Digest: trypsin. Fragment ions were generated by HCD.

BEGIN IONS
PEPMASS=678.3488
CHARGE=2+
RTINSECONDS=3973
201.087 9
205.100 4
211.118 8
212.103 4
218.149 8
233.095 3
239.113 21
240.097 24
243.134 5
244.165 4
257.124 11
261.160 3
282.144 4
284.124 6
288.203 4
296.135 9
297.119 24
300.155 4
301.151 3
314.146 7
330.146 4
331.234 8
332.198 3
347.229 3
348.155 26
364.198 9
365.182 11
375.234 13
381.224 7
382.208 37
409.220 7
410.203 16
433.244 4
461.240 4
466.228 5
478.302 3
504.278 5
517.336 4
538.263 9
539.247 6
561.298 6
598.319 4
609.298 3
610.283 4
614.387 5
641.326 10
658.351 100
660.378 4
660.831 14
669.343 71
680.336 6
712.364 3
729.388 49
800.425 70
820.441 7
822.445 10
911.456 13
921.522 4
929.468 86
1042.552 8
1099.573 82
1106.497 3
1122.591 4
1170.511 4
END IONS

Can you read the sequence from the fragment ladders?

The 2+ precursor ion, m/z 678.3488, has neutral mass 1354.683 Da.

y series from the C-terminal end, starting value H2O + H+ (19.018):
y2 288.203: +269.185 = perhaps L/I + R (order unknown)
y3 375.234: +87.031 = S
y4 504.278: +129.044 = E
y5 561.298: +57.020 = G
y6 658.351: +97.053 = P
y7 729.388: +71.037 = A
y8 800.425: +71.037 = A
y9 929.468: +129.043 = E
y10 1042.552: +113.084 = L/I
y11 1099.573: +57.021 = G
Last y -> MH+ (whole peptide): 256.12 = maybe Q + Q

b series, reading in from the N-terminus, initial value a proton (1.007):
b2 257.124: +256.117 = maybe Q + Q
b3 314.146: +57.022 = G

Sequence with mass gaps: <256.117>GLEAAPGES<269.185>. Any L could be I.

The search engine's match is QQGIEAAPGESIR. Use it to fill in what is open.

The gap of 256.117 is QQ, calculated 256.117.
The gap of 269.185 is IR, calculated 269.185.
Total: 1354.684 Da calculated, 1354.683 Da from the precursor.

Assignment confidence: high, 99%
Fragment ions:
658.351  y6+
929.468  y9+
1099.573  y11+
669.343  precursor-H2O++
800.425  y8+
729.388  y7+
297.119  b3-NH3+
240.097  b2-NH3+
239.113  b2-H2O+
410.203  b4-NH3+
911.456  y9-H2O+
375.234  y3+
257.124  b2+
641.326  y6-NH3+
201.087  internal EA
296.135  b3-H2O+
538.263  b5-H2O+
1042.552  y10+
409.220  b4-H2O+
314.146  b3+
561.298  y5+
539.247  b5-NH3+
680.336  b7-H2O+
284.124  internal PGE
504.278  y4+
243.134  internal IE
288.203  y2+
300.155  internal GIE
610.283  b6-NH3+
282.144  internal GIE-H2O
712.364  y7-NH3+
609.298  b6-H2O+